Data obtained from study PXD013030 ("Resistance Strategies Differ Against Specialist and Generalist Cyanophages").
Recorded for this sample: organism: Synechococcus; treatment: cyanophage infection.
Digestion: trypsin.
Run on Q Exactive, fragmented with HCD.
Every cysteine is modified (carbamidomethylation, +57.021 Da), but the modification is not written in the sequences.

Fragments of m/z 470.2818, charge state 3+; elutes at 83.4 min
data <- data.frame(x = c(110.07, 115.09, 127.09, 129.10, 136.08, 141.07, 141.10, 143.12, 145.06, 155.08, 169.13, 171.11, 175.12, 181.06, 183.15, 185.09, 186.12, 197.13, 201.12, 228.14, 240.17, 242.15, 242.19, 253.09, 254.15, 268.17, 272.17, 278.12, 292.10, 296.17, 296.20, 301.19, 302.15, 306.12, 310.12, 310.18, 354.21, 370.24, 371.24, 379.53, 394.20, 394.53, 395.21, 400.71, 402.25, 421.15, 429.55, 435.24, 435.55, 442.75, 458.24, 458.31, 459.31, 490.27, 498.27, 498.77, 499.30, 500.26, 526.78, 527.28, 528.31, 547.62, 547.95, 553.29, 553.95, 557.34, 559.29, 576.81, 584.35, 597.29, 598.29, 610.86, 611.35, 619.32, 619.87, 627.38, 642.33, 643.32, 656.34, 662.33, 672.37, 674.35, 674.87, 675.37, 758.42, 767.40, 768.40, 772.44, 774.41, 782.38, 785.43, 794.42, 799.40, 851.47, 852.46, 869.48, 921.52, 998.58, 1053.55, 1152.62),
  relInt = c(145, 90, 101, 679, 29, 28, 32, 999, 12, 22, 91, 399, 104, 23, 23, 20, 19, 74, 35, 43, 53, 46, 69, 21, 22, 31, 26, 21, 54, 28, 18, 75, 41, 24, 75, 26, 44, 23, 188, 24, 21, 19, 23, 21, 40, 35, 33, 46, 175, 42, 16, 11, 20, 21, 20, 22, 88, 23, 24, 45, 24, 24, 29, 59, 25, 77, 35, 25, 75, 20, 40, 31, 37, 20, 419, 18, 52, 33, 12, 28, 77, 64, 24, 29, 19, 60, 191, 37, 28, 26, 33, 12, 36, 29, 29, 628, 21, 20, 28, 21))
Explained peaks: 175.12 [y1] | 371.24 [y3] | 186.12 [y3^2+] | 557.34 [y5] | 869.48 [y8] | 435.24 [y8^2+] | 499.30 [y9^2+] | 619.87 [y12^2+] | 171.11 [b2] | 242.15 [b3] | 354.21 [y3-NH3] | 851.47 [y8-H2O] | 852.46 [y8-NH3] | 610.86 [y12-H2O^2+] | 611.35 [y12-NH3^2+] | 921.52 [b10-H2O] | 143.12 [a2] | 169.13 [internal VP-CO] | 185.09 [internal PS] | 197.13 [internal VP] | 228.14 [internal VAG] | 242.19 [internal LK] | 296.20 [internal VPV] | 370.24 [internal AGLK]
Best match: AVAGLKPSQSVPVR [confident]
Monoisotopic mass: 1407.8198 Da